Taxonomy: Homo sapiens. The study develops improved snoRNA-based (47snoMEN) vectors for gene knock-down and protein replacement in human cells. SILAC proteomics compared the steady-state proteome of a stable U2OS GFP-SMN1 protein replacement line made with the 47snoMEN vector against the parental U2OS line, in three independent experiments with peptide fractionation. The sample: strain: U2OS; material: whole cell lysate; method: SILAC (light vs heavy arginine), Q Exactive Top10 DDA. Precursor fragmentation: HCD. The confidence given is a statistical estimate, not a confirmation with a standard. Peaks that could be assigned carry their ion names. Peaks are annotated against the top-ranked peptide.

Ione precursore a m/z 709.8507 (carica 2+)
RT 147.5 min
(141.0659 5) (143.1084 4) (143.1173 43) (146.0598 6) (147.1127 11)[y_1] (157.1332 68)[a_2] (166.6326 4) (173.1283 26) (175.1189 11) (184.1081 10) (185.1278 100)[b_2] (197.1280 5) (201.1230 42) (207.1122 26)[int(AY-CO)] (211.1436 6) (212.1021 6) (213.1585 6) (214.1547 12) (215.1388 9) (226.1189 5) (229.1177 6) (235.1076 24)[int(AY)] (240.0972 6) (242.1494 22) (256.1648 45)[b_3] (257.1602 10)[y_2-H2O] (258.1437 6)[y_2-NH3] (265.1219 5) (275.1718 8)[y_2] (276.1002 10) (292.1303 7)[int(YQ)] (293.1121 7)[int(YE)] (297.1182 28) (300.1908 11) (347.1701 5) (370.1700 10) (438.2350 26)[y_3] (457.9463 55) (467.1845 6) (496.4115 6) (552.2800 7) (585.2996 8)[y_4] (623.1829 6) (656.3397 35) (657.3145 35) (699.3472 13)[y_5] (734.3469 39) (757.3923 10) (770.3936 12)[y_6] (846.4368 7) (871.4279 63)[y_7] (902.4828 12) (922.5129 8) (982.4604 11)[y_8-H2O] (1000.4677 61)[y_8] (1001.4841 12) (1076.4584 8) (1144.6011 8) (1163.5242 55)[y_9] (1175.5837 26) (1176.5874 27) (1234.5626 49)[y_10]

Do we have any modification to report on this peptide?
No, nothing to report.

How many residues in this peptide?
It has 12 residues.

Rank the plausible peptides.
ALAYETANFYQK 99%

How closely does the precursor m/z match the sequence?
Using the theoretical m/z of 709.8512, one obtains an error of -0.7 ppm.

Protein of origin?
BRO1 domain-containing protein BROX (BROX, Q5VW32), residues 211 to 222.

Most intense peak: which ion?
It is b_2 at m/z 185.1278: the first 2 residues (AL), charge 1+.